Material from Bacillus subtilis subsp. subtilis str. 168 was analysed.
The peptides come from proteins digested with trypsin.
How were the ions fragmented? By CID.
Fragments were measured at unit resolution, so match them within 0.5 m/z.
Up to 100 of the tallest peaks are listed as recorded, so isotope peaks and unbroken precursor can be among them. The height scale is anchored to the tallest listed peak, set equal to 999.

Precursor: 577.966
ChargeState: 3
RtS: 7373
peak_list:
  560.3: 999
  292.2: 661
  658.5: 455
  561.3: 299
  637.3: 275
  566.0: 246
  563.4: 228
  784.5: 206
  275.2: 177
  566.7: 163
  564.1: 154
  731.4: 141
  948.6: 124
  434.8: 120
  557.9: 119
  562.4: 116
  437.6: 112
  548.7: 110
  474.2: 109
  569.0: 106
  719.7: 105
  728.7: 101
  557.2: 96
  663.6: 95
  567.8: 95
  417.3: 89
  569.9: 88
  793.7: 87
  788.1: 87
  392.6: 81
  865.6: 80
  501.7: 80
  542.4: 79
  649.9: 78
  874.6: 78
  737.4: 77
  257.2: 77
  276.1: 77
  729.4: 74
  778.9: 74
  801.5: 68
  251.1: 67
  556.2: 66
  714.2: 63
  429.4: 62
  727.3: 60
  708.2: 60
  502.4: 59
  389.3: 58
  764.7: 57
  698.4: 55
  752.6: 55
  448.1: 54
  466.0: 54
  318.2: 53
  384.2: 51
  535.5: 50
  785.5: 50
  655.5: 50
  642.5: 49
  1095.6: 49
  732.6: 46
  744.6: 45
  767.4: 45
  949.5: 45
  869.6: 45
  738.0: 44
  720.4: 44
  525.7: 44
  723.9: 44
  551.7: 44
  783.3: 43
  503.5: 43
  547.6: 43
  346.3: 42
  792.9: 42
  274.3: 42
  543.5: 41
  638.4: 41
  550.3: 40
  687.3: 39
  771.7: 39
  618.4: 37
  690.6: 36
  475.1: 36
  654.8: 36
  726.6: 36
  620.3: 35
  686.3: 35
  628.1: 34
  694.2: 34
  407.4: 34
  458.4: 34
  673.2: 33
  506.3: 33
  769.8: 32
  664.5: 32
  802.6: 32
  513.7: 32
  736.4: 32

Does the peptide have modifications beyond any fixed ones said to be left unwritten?
Yes, this peptide has carbamylation on K13.

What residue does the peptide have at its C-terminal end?
Arginine [R].

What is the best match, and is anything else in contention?
1. FGLVPADTFFYQK(carb)R: fairly high

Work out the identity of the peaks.
346.3 (y2 +K(carb)R) | 474.2 (y3 +Q) | 637.3 (y4 +Y) | 784.5 (y5 +F) | 658.5 (y10²⁺) | 318.2 (b3 +FGL) | 417.3 (b4 +V) | 801.5 (b8) | 948.6 (b9 +F) | 1095.6 (b10 +F) | 548.7 (b10²⁺) | 475.1 (y3 13C) | 638.4 (y4 13C) | 785.5 (y5 13C) | 802.6 (b8 13C) | 949.5 (b9 13C)

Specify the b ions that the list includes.
b3, b4, b8, b9 and b10.

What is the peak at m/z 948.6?
m/z 948.6 = b9; the first 9 residues (FGLVPADTF), charge 1+.